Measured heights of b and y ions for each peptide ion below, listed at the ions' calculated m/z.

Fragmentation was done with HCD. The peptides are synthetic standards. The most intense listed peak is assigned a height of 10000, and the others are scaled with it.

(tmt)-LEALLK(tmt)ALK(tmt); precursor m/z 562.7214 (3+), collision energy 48
343.2543 6899 (b1)
376.2757 9302 (y1)
459.3311 1300 (y4^2)
472.2969 10000 (b2)
489.3598 4800 (y2)
515.8730 1500 (y5^2)
543.3340 8999 (b3)
560.3969 6602 (y3)
563.8837 2700 (b6^2)
572.4151 800 (y6^2)
599.4022 1600 (b7^2)
607.9337 1300 (y7^2)
655.9442 500 (b8^2)
656.4180 7300 (b4)
672.4550 1000 (y8^2)
769.5021 3601 (b5)
917.6548 800 (y4)
1030.7389 500 (y5)
1126.7600 100 (b6)
1143.8229 200 (y6)

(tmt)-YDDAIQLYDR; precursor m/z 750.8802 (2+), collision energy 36
175.1190 10000 (y1)
290.1459 555 (y2)
393.2336 1666 (b1)
453.2092 741 (y3)
508.2605 3704 (b2)
566.2933 741 (y4)
623.2874 7593 (b3)
694.3245 6294 (b4)
807.4086 5928 (b5)
878.4730 7222 (y7)
935.4672 4814 (b6)
993.5000 3518 (y8)
1048.5513 1666 (b7)
1108.5270 2222 (y9)
1211.6146 555 (b8)
1326.6415 2593 (b9)

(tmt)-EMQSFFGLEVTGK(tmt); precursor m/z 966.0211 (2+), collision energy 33
359.2128 7300 (b1)
376.2757 7402 (y1)
433.2972 10000 (y2)
490.2533 4299 (b2)
534.3448 6802 (y3)
618.3119 5000 (b3)
633.4133 4500 (y4)
705.3439 4299 (b4)
762.4559 3501 (y5)
852.4123 4199 (b5)
875.5400 1600 (y6)
932.5614 5298 (y7)
999.4807 2800 (b6)
1056.5022 2000 (b7)
1079.6299 3501 (y8)
1169.5863 1600 (b8)
1226.6982 1500 (y9)
1298.6288 2600 (b9)
1313.7302 2000 (y10)
1397.6973 1000 (b10)
1441.7888 900 (y11)
1498.7449 800 (b11)
1572.8293 800 (y12)